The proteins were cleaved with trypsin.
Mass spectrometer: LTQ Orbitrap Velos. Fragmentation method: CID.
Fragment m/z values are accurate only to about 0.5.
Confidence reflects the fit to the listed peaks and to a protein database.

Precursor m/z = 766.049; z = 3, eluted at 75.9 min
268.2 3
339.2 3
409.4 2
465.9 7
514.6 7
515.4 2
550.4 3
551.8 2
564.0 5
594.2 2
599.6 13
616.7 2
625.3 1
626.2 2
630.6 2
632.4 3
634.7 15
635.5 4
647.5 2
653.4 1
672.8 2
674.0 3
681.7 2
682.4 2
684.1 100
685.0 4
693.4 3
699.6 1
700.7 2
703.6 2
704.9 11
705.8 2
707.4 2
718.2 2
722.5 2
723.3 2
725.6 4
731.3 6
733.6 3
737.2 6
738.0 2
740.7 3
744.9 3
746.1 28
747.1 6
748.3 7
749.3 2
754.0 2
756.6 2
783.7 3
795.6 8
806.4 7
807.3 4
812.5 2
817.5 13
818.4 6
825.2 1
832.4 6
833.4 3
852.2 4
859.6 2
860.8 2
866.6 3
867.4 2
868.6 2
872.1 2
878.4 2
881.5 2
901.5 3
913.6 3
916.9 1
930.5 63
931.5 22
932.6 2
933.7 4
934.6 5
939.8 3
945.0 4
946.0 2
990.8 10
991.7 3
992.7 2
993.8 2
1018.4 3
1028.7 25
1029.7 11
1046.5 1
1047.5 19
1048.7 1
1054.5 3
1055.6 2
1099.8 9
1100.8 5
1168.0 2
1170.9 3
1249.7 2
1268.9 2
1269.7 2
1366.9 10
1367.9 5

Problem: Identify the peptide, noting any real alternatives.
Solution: IDDSYLVQIEQNFVEQLDK
Confidence: 0.99
Runners-up: none

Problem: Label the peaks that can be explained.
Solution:
594.2 b5
632.4 y5
707.4 b6
731.3 y6
746.1 y12++
795.6 y13++
806.4 b7
807.3 b7 isotope
852.2 y14++
933.7 y15++
934.6 b8
1047.5 b9

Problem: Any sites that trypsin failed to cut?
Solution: It has none.